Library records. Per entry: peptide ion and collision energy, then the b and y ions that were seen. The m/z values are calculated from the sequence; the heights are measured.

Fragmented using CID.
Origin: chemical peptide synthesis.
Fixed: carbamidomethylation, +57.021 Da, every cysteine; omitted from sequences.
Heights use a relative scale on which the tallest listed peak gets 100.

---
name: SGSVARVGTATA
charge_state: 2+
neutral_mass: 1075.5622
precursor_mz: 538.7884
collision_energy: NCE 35
mass: [191.103, 232.093, 262.140, 331.161, 363.187, 402.198, 408.222, 420.209, 423.246, 443.741, 466.762, 494.265, 495.272, 519.277, 558.299, 657.368, 675.378, 714.389, 746.416, 815.437, 845.484, 886.474, 932.516]
ab: [14, 3, 4, 10, 9, 11, 3, 11, 7, 13, 20, 100, 4, 19, 28, 30, 17, 23, 42, 18, 7, 41, 1]
assignment: ["y2", "b3", "y3", "b4", "y4", "b5", "b9^2", "y5", "y9^2", "b10^2", "y10^2", "b11^2", "y11^2", "y6", "b6", "b7", "y7", "b8", "y8", "b9", "y9", "b10", "y10"]

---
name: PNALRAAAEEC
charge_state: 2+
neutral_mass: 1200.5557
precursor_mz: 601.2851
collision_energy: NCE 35
mass: [179.048, 212.103, 283.140, 308.091, 312.185, 347.703, 383.222, 396.224, 403.677, 437.134, 447.743, 460.219, 495.737, 508.171, 512.265, 552.325, 579.208, 623.362, 650.245, 694.399, 765.437, 806.346, 894.479, 919.430, 990.467, 1023.522, 1104.510]
ab: [23, 10, 11, 18, 2, 2, 4, 4, 2, 10, 19, 2, 3, 24, 55, 29, 25, 13, 11, 67, 65, 22, 96, 19, 21, 100, 11]
assignment: ["y1", "b2", "b3", "y2", "b6^2", "b7^2", "b8^2", "b4", "y7^2", "y3", "b9^2", "y8^2", "y9^2", "y4", "b10^2", "b5", "y5", "b6", "y6", "b7", "b8", "y7", "b9", "y8", "y9", "b10", "y10"]

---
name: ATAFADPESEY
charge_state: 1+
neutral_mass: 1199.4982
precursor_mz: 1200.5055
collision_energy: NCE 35
mass: [398.156, 577.262, 624.251, 739.278, 803.357, 810.315, 890.389, 957.384, 1019.432, 1028.421]
ab: [1, 4, 68, 17, 16, 6, 19, 14, 100, 12]
assignment: ["y3", "b6", "y5", "y6", "b8", "y7", "b9", "y8", "b10", "y9"]

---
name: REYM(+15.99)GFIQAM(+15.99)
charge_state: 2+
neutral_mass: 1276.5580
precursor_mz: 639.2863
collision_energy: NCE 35
mass: [237.090, 286.151, 365.149, 400.673, 449.214, 457.215, 478.233, 521.245, 556.763, 596.250, 625.301, 653.271, 682.323, 800.340, 829.358, 913.424, 992.422, 1041.482, 1112.519]
ab: [35, 2, 32, 1, 6, 3, 35, 6, 35, 15, 3, 3, 12, 51, 5, 100, 3, 80, 46]
assignment: ["y2", "b2", "y3", "b6^2", "b3", "b7^2", "y4", "b8^2", "b9^2", "b4", "y5", "b5", "y6", "b6", "y7", "b7", "y8", "b8", "b9"]